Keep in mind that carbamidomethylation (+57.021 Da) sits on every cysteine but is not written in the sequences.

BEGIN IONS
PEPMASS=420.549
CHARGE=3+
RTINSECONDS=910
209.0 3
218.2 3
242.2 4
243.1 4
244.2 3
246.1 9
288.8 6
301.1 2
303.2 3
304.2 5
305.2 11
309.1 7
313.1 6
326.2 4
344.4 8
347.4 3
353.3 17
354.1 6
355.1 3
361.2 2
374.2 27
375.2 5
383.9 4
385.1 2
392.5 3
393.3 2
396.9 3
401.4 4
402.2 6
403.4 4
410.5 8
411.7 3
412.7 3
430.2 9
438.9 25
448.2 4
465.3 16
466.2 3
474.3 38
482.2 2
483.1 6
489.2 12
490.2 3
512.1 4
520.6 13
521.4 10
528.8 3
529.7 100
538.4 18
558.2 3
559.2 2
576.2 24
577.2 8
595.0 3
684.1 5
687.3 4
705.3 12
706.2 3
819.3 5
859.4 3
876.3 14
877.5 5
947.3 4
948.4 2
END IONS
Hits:
1. ALQAGNESDARK	0.99
Modified residues: none | Chemical formula: C50H86N18O20 | Calculated mass: 1258.6266 Da | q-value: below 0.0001 | Protein match: Phage shock protein A homolog (ydjF, P54617) | Location: 78-89 | Species: Bacillus subtilis | Neutral mass: 1258.625 Da
Peak assignments: 529.7 = y10-H2O++ or y10-NH3++, 474.3 = y9++, 374.2 = y3+, 438.9 = y8++, 576.2 = y5+, 538.4 = y10++, 353.3 = y6++, 465.3 = y9-H2O++, 876.3 = y8+, 489.2 = y4+, 705.3 = y6+, 430.2 = y8-NH3++ or y8-H2O++, 410.5 = y7++, 344.4 = y6-H2O++, 577.2 = y5+ isotope, 313.1 = b3+, 375.2 = y3+ isotope, 819.3 = y7+, 947.3 = y9+, 303.2 = y2+, 490.2 = y4+ isotope, 558.2 = y5-H2O+, 706.2 = y6+ isotope, 948.4 = y9+ isotope

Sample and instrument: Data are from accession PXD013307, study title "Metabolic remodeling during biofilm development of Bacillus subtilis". This sample is of Bacillus subtilis subsp. subtilis NCIB 3610 = ATCC 6051 = DSM 10 origin. Recorded for this sample: strain: NCIB 3610; material: pellicle biofilm cells; time: 32 h. Protease: trypsin. The method of fragmentation was HCD. MS2 resolution: low (0.5 m/z tolerance).